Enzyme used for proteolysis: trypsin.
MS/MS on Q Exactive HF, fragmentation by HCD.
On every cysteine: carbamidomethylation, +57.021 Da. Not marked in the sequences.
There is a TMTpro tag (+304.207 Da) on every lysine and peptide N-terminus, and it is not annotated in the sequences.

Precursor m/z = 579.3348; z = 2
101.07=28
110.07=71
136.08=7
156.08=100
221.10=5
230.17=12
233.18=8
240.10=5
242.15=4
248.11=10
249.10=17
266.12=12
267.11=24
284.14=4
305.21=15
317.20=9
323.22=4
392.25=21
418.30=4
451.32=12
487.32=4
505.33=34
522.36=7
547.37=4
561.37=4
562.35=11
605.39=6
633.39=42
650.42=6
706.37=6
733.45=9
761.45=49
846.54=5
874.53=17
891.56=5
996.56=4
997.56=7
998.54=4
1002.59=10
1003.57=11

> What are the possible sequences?
#1 SLQQLQH: very strong, 99%

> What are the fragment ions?
101.07 Imm-Q | 110.07 Imm-H | 156.08 y1 | 242.15 internal LQ | 266.12 y2-H2O | 267.11 y2-NH3 | 284.14 y2 | 305.21 cleaved tag | 392.25 b1 | 487.32 b2-H2O | 505.33 b2 | 605.39 a3 | 633.39 b3 | 733.45 a4 | 761.45 b4 | 846.54 a5 | 874.53 b5 | 1002.59 b6